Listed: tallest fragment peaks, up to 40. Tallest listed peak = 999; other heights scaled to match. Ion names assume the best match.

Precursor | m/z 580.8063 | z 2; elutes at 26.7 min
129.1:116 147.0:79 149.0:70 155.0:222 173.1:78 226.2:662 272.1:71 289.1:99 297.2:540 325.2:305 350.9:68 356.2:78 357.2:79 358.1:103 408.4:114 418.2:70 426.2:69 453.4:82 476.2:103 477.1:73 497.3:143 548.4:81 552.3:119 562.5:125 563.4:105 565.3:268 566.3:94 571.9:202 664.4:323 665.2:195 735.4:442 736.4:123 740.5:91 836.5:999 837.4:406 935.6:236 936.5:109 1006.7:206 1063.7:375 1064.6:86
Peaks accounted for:
289.1 y(2) +NR
418.2 y(3) +E
565.3 y(4) +F
664.4 y(5) +V
735.4 y(6) +A
836.5 y(7) +T
935.6 y(8) +V
1006.7 y(9) +A
1063.7 y(10) +G
155.0 b(2) +PG
226.2 b(3) +A
325.2 b(4) +V
426.2 b(5) +T
497.3 b(6) +A
272.1 y(2)-17
548.4 y(4)-17
297.2 a(4)
571.9 p-18(2+)
566.3 y(4) iso1
736.4 y(6) iso1
837.4 y(7) iso1
936.5 y(8) iso1
1064.6 y(10) iso1
Assignment: PGAVTAVFENR, 0.99
Mods: none
Chemical formula: C51H81N15O16
Precursor mass error: -0.5 ppm
Cleavages seen: 9 of 10
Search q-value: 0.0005
From protein: Polypeptide-transport-associated domain protein FtsQ-type (Ccel_2067, B8I3Y0)
Protein's organism: Ruminiclostridium cellulolyticum
Measured neutral mass: 1159.598 Da
Peptide ends: one end was not made by the enzyme
Residues the ladder does not order: N10-R11

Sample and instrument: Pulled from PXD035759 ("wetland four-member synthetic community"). Peptides were produced with trypsin as the protease. Which instrument and fragmentation? LTQ Orbitrap Elite and HCD. MS2 resolution: low (0.5 m/z tolerance).